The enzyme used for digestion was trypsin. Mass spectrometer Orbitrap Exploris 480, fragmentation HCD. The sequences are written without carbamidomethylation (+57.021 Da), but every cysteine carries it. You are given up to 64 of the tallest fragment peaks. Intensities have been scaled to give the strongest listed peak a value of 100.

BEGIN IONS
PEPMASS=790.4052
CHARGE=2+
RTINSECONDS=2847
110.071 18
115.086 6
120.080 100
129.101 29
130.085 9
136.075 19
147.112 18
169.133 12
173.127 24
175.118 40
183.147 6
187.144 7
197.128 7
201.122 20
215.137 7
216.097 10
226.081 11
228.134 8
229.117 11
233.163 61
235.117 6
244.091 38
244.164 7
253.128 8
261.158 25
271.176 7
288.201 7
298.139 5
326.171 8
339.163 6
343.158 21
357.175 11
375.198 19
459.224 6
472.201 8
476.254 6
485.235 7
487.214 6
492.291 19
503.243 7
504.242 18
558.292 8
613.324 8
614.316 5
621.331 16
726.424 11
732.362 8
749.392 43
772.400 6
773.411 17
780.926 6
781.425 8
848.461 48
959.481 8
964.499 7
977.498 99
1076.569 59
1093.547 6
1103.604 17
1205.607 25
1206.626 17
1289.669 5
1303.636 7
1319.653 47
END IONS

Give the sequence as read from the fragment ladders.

Precursor: m/z 790.4052; charge: 2+; neutral mass: 1578.796 Da.

y ions: C-terminus first, starting mass water plus a proton (19.018):
y1 175.118: +156.100 = R
y2 288.201: +113.083 = L/I
y4 492.291: +204.090 = a gap (could be F + G, in either order)
y5 621.331: +129.040 = E
y6 749.392: +128.061 = Q
y7 848.461: +99.069 = V
y8 977.498: +129.037 = E
y9 1076.569: +99.071 = V
y10 1205.607: +129.038 = E
y11 1319.653: +114.046 = N
Remaining mass between the last y ion and MH+: 260.15 = a gap (could be F + L/I, in either order)

Beginning at a proton (1.007), read the b ions from the N-terminus:
b2 261.158: +260.151 = a gap (could be F + L/I, in either order)
b3 375.198: +114.040 = N
b4 504.242: +129.044 = E
b(n) 959.481: +455.239 = an open gap

Sequence with mass gaps: (260.151 Da)NEVEVQE(204.090 Da)LR. L is written for L/I.

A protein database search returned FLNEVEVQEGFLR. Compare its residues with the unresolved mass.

260.151 = FL (calculated 260.152)
204.090 = GF (calculated 204.090)
Whole peptide: calculated 1578.804 Da, measured 1578.796.

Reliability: firm
Peak labels:
175.118: y1
288.201: y2
492.291: y4
621.331: y5
749.392: y6
848.461: y7
977.498: y8
1076.569: y9
1205.607: y10
1319.653: y11
261.158: b2
375.198: b3
504.242: b4
959.481: b8
271.176: y2-NH3
487.214: b4-NH3
233.163: a2
201.122: int. EV-CO
216.097: int. NE-CO
226.081: int. NE-H2O
228.134: int. LN
229.117: int. EV
244.091: int. NE
339.163: int. LNE-H2O
343.158: int. NEV
357.175: int. LNE
472.201: int. NEVE
120.080: immonium F